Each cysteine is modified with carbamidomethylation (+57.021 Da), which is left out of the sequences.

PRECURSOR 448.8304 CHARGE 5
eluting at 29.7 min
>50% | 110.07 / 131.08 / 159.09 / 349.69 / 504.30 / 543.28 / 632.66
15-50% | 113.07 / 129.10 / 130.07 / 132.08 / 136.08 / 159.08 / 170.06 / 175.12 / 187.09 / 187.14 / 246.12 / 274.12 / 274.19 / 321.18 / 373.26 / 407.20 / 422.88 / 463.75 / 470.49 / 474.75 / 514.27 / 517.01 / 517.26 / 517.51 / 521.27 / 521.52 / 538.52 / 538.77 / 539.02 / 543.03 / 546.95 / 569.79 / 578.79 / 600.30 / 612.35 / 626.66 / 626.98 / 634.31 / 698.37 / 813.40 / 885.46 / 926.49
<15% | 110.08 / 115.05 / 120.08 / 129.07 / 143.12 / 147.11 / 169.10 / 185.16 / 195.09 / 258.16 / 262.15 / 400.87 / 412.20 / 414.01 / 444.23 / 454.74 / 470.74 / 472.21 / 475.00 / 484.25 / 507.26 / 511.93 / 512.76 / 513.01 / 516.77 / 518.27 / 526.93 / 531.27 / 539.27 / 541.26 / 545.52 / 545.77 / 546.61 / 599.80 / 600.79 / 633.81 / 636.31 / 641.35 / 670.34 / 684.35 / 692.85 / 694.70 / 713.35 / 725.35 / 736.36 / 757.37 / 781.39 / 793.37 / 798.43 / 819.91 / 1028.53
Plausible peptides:
1. ASWTRPEKQETLDGHMVVR, probability 0.99
Modified residues: none
Formula: C96H154N30O30S
Mass error: -0.5 ppm
Intensity explained: 50%
Bond coverage: 13 of 18
Residues whose order the peaks leave open: A1-S2, T4-R5, P6-Q9
Ions assigned: 110.07 [Imm-H] | 131.08 [a2] | 159.08 [b2] | 159.09 [Imm-W] | 175.12 [y1] | 195.09 [int GH] | 246.12 [int SW-CO] | 258.16 [int TR] | 274.12 [int SW] | 274.19 [y2] | 321.18 [y5++] | 349.69 [y6++] | 373.26 [y3] | 407.20 [y7++] | 444.23 [int WTR] | 454.74 [y8-H2O++] | 463.75 [y8++] | 484.25 [int TRPE] | 504.30 [y4] | 514.27 [y9++] | 531.27 [int SWTR] | 546.95 [y14+++] | 569.79 [y10-H2O++] | 578.79 [y10++] | 632.66 [y16+++] | 633.81 [y11-H2O++] | 634.31 [y11-NH3++] | 641.35 [y5] | 694.70 [y17+++] | 698.37 [y6] | 713.35 [int PEKQET] | 813.40 [y7] | 819.91 [y14++] | 926.49 [y8]

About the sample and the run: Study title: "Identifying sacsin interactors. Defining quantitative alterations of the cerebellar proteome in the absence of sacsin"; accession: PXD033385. Organisms in this study: Homo sapiens and Mus musculus. Digestion was done with trypsin. Acquired with HCD fragmentation.